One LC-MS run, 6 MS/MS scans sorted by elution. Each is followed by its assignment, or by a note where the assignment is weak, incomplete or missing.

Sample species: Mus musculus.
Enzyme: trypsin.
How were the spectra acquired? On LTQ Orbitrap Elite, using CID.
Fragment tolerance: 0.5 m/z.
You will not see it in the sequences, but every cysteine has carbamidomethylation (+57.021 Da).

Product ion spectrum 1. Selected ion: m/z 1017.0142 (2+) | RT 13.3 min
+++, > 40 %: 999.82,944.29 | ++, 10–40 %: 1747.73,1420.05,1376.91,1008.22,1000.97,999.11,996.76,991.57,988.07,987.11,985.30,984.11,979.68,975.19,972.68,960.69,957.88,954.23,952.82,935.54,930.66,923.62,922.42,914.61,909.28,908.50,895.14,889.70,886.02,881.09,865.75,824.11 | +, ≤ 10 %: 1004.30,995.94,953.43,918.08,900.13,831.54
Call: ERPHHHAGNQTTALQHAK
Confidence in the match: good
Alternative assignments: none close
Share of listed intensity explained: 24%
From protein: Nebulin (Neb, A0A571BF58)
Annotation: y(13) 1376.91, y(17)^2 952.82, b(8) 922.42, b(17)^2 944.29, y(9)-H2O 979.68, b(7) or y(16)-H2O^2 865.75, parent-H2O^2 1008.22

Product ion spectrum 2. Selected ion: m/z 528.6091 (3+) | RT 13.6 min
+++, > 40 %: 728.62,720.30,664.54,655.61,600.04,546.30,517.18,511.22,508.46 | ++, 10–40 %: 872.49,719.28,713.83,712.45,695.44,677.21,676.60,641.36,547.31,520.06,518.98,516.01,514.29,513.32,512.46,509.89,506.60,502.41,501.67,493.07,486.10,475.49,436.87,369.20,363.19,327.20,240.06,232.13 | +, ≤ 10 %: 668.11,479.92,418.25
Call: KQEPSAAPTKGAGEGR
Confidence in the match: firm
Alternative assignments: none close
Share of listed intensity explained: 45%
From protein: Protein phosphatase 1 regulatory subunit 12B (Ppp1r12b, Q8BG95)
Annotation: y(2) 232.13, y(4) 418.25, y(6) 546.30, y(9) 872.49, y(9)^2 436.87, y(13)^2 600.04, y(14)^2 664.54, y(15)^2 728.62, y(15)^3 486.10, b(6) 641.36, b(7) 712.45, b(14)^2 677.21, b(2)-NH3 240.06, b(3)-NH3 369.20, b(7)-NH3 695.44, b(14)-H2O^2 668.11, y(6) 13C 547.31

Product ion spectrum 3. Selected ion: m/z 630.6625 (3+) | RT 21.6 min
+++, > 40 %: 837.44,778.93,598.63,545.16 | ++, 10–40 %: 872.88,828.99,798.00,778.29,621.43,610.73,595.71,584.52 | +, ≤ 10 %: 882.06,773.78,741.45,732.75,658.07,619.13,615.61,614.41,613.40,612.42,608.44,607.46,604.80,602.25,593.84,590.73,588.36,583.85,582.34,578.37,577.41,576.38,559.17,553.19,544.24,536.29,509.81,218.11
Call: SEKERIEAQNKPFDAK
Confidence in the match: good
Alternative assignments: none close
Share of listed intensity explained: 13%
Annotation: y(2) 218.11, y(5) 577.41, y(9)^2 509.81, y(13)^2 773.78, b(9)^2 536.29, b(15)^2 872.88, b(5)-H2O 612.42, b(5)-NH3 613.40, b(10)-H2O^2 584.52

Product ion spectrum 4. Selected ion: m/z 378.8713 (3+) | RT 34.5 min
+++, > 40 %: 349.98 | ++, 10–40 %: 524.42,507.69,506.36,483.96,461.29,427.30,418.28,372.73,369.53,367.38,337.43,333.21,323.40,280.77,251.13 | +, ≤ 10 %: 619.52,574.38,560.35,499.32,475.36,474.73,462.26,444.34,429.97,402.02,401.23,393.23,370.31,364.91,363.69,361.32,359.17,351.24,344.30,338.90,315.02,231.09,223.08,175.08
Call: MVTEGRKGTR
Confidence in the match: fair
Alternative assignments: none close
Annotation: y(1) 175.08, y(3) 333.21, y(4) or b(4) 461.29

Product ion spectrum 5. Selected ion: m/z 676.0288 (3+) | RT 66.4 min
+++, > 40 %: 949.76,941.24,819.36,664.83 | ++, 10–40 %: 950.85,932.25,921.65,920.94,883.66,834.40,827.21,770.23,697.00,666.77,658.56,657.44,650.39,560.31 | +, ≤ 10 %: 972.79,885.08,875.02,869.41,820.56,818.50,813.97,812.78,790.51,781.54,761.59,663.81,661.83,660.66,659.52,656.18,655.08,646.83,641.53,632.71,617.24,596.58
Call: KGSSFQTVSALFRENLNK
Confidence in the match: good
Alternative assignments: none close
Share of listed intensity explained: 26%
Annotation: y(5) 617.24, y(10)^2 596.58, y(16)^2 920.94, y(17)^2 949.76, b(14)^2 770.23, b(15)^2 827.21, b(16)^2 883.66

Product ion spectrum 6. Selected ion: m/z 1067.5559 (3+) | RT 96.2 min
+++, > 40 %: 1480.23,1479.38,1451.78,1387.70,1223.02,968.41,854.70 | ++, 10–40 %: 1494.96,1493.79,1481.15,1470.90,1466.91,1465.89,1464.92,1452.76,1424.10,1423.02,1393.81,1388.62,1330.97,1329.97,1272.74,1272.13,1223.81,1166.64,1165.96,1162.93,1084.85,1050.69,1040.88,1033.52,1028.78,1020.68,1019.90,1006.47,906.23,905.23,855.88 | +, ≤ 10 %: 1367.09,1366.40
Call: WLKDDVLYETETPPDLEKGVCELLIPK
Confidence in the match: good
Alternative assignments: none close
Share of listed intensity explained: 40%
From protein: Myomesin 2 (Myom2, Q14BI5)
Annotation: y(9) 1028.78, y(15)^2 854.70, y(16)^2 905.23, y(18)^2 1019.90, y(19)^2 1084.85, y(20)^2 1165.96, y(21)^2 1223.02, y(22)^2 1272.13, y(23)^2 1329.97, b(8) 1033.52, b(12) 1493.79, b(23)^2 1366.40, b(24)^2 1423.02, b(25)^2 1479.38, b(12) 13C 1494.96